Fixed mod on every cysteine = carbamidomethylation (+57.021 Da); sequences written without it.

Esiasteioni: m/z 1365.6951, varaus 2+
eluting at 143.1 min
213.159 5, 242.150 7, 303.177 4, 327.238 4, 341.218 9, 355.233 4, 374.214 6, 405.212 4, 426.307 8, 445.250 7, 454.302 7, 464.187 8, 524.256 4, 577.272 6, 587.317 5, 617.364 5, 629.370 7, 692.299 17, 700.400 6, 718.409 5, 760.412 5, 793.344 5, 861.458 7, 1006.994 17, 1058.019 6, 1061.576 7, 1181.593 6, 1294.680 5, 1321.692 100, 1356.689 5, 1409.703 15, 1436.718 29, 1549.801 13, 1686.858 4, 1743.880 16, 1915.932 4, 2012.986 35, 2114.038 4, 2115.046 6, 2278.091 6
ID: VLAGLYTPGDGHIDPYSLTMALAAGAR [confident, 99%]
Modifications: none
Error: -3.3 ppm
Bonds covered: 18 of 26
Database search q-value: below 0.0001
Protein match: Dimethylglycine dehydrogenase, mitochondrial (dmgdh, A0A8C4DC00)
Species: Dicentrarchus labrax
Precursor neutral mass: 2729.376 Da
Stretches of unproven order: V1-L2, A3-G4, G9-D10, P15-Y16, S17-L18, A21-L22, G25-R27
Peak identities: y_3 (303.177), y_4 (374.214), y_5 (445.250), y_7 (629.370), y_8 (760.412), y_9 (861.458), y_11 (1061.576), y_13 (1321.692), y_14 (1436.718), y_15 (1549.801), y_16 (1686.858), y_17 (1743.880), y_19 (1915.932), y_20 (2012.986), y_20 2+ (1006.994), y_21 (2114.038), b_2 (213.159), b_4 (341.218), b_5 (454.302), b_6 (617.364), b_7 (718.409), b_12 (1181.593), b_13 (1294.680), b_14 (1409.703), b_7-H2O (700.400), a_5 (426.307), prec-H2O 2+ (1356.689), int LAG (242.150), int LAGL (355.233), int AGLY (405.212), int PGDGH (464.187), int PGDGHI (577.272), y_21 isotope (2115.046)

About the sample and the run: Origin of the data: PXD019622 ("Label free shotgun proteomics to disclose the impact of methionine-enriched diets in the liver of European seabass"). In terms of species, the sample is from Dicentrarchus labrax. Sample details: material: liver; time: 85 days of feeding. Proteolysis: trypsin. The peptides were measured on Q Exactive.